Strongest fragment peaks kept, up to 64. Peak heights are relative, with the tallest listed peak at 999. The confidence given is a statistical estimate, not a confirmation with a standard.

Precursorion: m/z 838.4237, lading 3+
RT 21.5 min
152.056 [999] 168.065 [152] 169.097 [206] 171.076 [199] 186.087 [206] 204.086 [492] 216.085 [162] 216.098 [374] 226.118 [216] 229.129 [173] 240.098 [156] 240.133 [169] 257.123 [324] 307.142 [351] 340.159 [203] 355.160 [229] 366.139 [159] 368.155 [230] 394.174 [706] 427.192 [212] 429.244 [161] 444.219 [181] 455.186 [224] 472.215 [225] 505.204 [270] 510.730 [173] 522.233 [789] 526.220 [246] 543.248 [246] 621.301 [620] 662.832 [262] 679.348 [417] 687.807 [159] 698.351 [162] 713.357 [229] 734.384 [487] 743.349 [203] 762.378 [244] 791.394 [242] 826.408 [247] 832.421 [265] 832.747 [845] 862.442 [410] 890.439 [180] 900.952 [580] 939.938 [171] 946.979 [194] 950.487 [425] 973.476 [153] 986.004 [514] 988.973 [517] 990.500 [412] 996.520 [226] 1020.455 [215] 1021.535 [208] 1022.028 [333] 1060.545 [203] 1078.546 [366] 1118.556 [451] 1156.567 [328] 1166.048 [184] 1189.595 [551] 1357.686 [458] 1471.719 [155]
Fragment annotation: 169.097 int. PA, 186.087 int. NA, 216.098 int. SQ, 229.129 int. QQ-CO, 240.133 int. PAA, 257.123 int. QQ, 307.142 y2, 340.159 b4-H2O, 394.174 y3, 429.244 int. VSNK, 444.219 a5, 455.186 b5-NH3, 472.215 b5, 505.204 y4-NH3, 522.233 y4, 526.220 b6-NH3, 543.248 b6, 621.301 y5, 662.832 b14++, 679.348 y12++, 698.351 b15++, 713.357 b8, 734.384 y6, 762.378 b16++, 826.408 b17++, 832.421 prec-H2O+++, 832.747 prec-NH3+++, 862.442 y7, 890.439 b18++, 900.952 y16++, 946.979 b19++, 950.487 y17++, 973.476 y8-NH3, 986.004 y18++, 990.500 y8, 996.520 b20++, 1060.545 b21++, 1078.546 y20++, 1118.556 y9, 1156.567 b12, 1189.595 y10, 1357.686 y12, 1471.719 y13
Call: AASQNAAVSNKNPAAQQQLVQSC(+57.02)K, probability 0.99
Monoisotopic mass: 2512.2452 Da
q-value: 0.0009
Neutral mass: 2512.249 Da

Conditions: Peptides were generated by digestion with trypsin. Acquired with HCD fragmentation.